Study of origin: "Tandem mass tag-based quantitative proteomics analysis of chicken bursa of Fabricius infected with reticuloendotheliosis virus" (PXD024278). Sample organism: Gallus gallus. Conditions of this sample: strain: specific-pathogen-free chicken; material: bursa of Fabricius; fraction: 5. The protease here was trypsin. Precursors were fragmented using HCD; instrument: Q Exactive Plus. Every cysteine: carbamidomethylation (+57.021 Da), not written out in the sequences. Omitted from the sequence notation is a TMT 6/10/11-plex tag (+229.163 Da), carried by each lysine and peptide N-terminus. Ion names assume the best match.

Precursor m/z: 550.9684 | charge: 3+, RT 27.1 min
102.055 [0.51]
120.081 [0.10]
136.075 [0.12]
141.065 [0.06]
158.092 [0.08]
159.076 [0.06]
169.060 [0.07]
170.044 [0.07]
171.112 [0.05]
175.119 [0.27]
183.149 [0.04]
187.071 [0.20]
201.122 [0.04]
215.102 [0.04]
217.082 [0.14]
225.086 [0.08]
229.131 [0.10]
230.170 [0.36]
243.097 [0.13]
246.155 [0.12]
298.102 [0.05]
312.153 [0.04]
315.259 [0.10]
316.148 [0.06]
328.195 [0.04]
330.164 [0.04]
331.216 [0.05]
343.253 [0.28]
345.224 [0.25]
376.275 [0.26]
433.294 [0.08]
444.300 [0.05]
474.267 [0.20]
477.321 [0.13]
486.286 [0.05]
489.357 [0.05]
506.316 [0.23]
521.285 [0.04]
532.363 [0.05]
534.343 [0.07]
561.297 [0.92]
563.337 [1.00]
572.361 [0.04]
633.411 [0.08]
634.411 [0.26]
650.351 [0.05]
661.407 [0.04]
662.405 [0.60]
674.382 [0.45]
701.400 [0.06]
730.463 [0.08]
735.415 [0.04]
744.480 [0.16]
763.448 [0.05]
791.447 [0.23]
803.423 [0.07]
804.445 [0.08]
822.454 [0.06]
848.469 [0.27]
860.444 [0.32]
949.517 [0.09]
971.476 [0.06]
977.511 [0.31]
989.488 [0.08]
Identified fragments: y(1) = 175.12, y(2) = 246.16, y(3) = 345.22, y(4) = 474.27, y(5) = 561.30, y(6) = 674.38, y(7) = 803.42, y(8) = 860.44, y(9) = 989.49, b(1) = 343.25, b(2) = 506.32, b(3) = 563.34, b(4) = 662.41, b(5) = 791.45, b(6) = 848.47, b(7) = 977.51, y(1)-NH3 = 158.09, y(2)-NH3 = 229.13, y(3)-NH3 = 328.20, y(9)-H2O = 971.48, a(1) = 315.26, a(4) = 634.41, a(5) = 763.45, a(7) = 949.52, int EG-CO = 159.08, int EG-H2O = 169.06, int VA = 171.11, int EG = 187.07, int LS = 201.12, int SE = 217.08, int ELS-H2O = 312.15, int SEV = 316.15, int ELS = 330.16, imm. E = 102.06, imm. Y = 136.08, whole tag = 230.17
Rank 1: LYGVEGELSEVAR
Est. probability: 99%
Chemical formula: C70[13C]4H120N17[15N]O24 | Precursor mass error: +0.4 ppm | Cleavages seen: 12 of 12 | From protein: Diphosphomevalonate decarboxylase (MVD, A0A8V0Y2W7) | Protein positions: 180-192 | Protein's organism: Gallus gallus
Another precursor seems to contribute: ISFTGSVPTGVK [z=3] - y(1) = 376.28, y(3) = 532.36, y(4) = 633.41, y(5) = 730.46, b(6) = 822.45